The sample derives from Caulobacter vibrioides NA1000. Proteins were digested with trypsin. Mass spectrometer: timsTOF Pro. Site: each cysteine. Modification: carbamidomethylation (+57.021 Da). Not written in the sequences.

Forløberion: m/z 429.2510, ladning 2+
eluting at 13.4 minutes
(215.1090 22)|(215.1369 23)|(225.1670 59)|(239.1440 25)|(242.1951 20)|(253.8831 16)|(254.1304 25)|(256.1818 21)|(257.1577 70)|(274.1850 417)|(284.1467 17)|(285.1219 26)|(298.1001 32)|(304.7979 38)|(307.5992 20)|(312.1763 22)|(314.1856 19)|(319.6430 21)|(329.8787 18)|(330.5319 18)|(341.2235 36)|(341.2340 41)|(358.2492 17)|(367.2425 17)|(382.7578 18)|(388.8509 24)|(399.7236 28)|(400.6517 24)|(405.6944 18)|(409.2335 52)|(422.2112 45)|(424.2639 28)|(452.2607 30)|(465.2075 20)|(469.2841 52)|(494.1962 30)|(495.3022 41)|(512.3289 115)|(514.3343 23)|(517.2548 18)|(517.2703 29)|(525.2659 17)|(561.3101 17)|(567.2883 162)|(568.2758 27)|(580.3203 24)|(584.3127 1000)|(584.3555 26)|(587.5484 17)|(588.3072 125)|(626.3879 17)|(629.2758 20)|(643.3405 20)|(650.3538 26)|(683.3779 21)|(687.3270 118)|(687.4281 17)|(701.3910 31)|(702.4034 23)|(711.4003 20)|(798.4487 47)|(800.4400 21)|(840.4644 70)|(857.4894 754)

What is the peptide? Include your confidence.
RIAQDVR (0.99)

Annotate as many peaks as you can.
242.20 = a2, 257.16 = y2-NH3, 274.19 = y2, 284.15 = b5-NH3 2+, 452.26 = b4-NH3, 469.28 = b4, 517.27 = y4, 567.29 = b5-NH3, 584.31 = b5, 588.31 = y5, 683.38 = b6, 701.39 = y6, 857.49 = precursor

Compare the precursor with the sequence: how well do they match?
Calculated m/z: 429.2512; error: -0.5 ppm.

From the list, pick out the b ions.
b4, b5 and b6.

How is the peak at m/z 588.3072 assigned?
m/z 588.3072, ion y5, the last 5 residues (AQDVR), charge 1+.

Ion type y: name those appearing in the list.
y2, y4, y5 and y6.